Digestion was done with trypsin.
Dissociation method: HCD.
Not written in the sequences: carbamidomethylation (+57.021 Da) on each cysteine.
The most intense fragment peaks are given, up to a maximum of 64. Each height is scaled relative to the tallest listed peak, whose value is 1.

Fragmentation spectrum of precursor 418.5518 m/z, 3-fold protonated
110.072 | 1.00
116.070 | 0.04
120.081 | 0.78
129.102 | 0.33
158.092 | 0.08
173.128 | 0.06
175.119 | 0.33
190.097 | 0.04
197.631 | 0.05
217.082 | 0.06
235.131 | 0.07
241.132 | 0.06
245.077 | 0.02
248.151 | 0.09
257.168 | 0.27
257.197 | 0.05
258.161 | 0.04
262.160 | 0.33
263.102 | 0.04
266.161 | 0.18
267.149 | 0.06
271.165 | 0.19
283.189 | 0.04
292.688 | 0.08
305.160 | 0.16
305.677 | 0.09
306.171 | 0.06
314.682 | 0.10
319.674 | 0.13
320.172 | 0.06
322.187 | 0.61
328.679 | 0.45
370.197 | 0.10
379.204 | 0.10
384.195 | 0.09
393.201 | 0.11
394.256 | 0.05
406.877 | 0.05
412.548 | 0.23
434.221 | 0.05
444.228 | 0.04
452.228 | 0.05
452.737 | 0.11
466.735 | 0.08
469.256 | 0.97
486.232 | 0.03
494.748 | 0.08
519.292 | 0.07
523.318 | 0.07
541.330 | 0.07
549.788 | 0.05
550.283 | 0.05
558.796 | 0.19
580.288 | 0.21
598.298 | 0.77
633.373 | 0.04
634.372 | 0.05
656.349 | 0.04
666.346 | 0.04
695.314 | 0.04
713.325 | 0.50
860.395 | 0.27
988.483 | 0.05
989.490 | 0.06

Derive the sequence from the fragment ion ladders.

The uncharged mass of the precursor at m/z 418.5518 (3+) is 1252.634 Da.

The y ladder begins at 19.018 (water plus a proton) and is read from the C-terminus:
y1 175.119: +156.101 = R
y2 322.187: +147.068 = F
y3 469.256: +147.069 = F
y4 598.298: +129.042 = E
y5 713.325: +115.027 = D
y6 860.395: +147.070 = F
y7 988.483: +128.088 = K
Difference between MH+ and the last y ion: 265.16 = perhaps H + K (order unknown)

The b ladder begins at 1.007 (a proton) and is read from the N-terminus:
b2 266.161: +265.154 = perhaps H + K (order unknown)
b3 394.256: +128.095 = K
b4 541.330: +147.074 = F
b5 656.349: +115.019 = D

That gives <265.154>KFDEFFR; these steps do not settle the rest.

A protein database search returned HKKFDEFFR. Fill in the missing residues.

The gap of 265.154 is HK, calculated 265.154.
The whole peptide comes to 1252.635 Da, against 1252.634 measured.

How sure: 99%
Peak annotations: 175.12 is y1, 322.19 is y2, 469.26 is y3, 235.13 is y3²⁺, 598.30 is y4, 713.33 is y5, 860.40 is y6, 988.48 is y7, 494.75 is y7²⁺, 558.80 is y8²⁺, 266.16 is b2, 394.26 is b3, 197.63 is b3²⁺, 541.33 is b4, 271.17 is b4²⁺, 656.35 is b5, 328.68 is b5²⁺, 393.20 is b6²⁺, 466.74 is b7²⁺, 158.09 is y1-NH3, 305.16 is y2-NH3, 452.23 is y3-NH3, 580.29 is y4-H2O, 695.31 is y5-H2O, 486.23 is y7-NH3²⁺, 549.79 is y8-H2O²⁺, 550.28 is y8-NH3²⁺, 248.15 is b2-H2O, 523.32 is b4-H2O, 262.16 is b4-H2O²⁺, 319.67 is b5-H2O²⁺, 384.20 is b6-H2O²⁺, 412.55 is parent-H2O³⁺, 217.08 is int(DE-CO), 245.08 is int(DE), 257.20 is int(KK), 263.10 is int(FD), 519.29 is int(KKFD), 110.07 is immonium H, 120.08 is immonium F